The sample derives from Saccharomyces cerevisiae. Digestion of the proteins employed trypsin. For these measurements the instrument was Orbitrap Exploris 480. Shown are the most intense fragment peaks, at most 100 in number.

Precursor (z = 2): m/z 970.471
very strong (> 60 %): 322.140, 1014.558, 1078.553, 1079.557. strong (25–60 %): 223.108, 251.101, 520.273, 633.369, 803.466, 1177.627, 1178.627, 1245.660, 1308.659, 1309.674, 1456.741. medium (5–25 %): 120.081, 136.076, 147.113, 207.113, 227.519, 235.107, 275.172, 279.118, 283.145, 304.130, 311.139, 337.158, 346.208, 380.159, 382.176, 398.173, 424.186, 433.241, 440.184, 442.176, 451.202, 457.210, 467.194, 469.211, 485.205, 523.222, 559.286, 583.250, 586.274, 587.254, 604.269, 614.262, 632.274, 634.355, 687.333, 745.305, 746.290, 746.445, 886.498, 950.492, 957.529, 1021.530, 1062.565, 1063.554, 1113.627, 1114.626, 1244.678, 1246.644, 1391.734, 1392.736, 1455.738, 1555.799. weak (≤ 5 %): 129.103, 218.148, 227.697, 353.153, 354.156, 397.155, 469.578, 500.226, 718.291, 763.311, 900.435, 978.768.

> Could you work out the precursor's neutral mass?
Using (m/z − 1.00728) × 2, the mass is 1938.927 Da.

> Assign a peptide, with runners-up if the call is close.
SYAYFMVGAM(+15.99)GLLSSAGAK
Assignment confidence: 99%

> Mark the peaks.
120.08 F immonium
129.10 y1-H2O
136.08 Y immonium
147.11 y1
207.11 internal YA-CO
218.15 y2
223.11 a2
235.11 internal YA
251.10 b2
275.17 y3
279.12 internal FM
283.15 internal YF-CO
304.13 b3-H2O
311.14 internal YF
322.14 b3
346.21 y4
382.18 internal AYF
398.17 internal YAY
433.24 y5
457.21 a4
467.19 b4-H2O
485.21 b4
520.27 y6
614.26 b5-H2O
632.27 b5
745.31 b6-H2O
746.45 y8
763.31 b6
803.47 y9
886.50 y10-CH4SO
950.49 y10
1014.56 y12-CH4SO
1021.53 y11
1078.55 y12
1079.56 y12 iso1
1113.63 y13-CH4SO
1114.63 y13-CH4SO iso1
1177.63 y13
1178.63 y13 iso1
1308.66 y14
1391.73 y15-CH4SO
1455.74 y15